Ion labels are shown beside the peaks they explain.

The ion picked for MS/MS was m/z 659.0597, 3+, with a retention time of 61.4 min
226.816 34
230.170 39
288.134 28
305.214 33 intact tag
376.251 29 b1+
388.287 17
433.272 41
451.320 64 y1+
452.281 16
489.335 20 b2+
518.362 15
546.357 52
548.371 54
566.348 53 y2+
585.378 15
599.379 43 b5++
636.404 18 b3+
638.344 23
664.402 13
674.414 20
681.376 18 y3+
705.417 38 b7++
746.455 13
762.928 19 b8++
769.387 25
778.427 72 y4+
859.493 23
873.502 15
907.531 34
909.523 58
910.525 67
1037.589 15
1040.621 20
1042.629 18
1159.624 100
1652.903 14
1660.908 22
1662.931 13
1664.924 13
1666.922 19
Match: (tmtpro)-ALFK(tmtpro)EPN(deam)DK(tmtpro) (very strong)
Modified residues: a TMTpro tag on the N-terminus, a TMTpro tag on K4, deamidation on N7 and a TMTpro tag on K9; Formula: C72[13C]21H150N14[15N]6O25; Error: -1.8 ppm; Explained intensity: 33%; Cleavages seen: 7 of 8; Observed mass: 1974.157 Da

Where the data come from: Cleaved with trypsin. Acquired on Orbitrap Fusion Lumos.